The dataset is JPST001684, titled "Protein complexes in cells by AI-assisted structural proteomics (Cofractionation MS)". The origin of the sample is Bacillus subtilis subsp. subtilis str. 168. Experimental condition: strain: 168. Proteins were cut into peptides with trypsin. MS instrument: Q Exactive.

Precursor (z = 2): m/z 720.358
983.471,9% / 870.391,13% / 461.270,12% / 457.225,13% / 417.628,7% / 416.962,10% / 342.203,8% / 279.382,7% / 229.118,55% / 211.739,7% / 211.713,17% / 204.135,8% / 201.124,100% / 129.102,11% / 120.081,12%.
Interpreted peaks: [(120.081, "imm. F"), (129.102, "y1-18"), (201.124, "a2"), (204.135, "y2"), (229.118, "b2"), (342.203, "b3"), (457.225, "b4"), (461.270, "y5"), (870.391, "y8"), (983.471, "y9")]
Potential peptides:
#1 DIIDLFM(ox)DSGLGK (99%)
Monoisotopic mass: 1438.7014 Da | Share of listed intensity explained: 83% | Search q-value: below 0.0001 | Protein match: Chromosome partition protein Smc (smc, P51834) | Measured neutral mass: 1438.701 Da | Order not fixed by the main ion series: D1-I2, F6-D8, S9-L11, G12-K13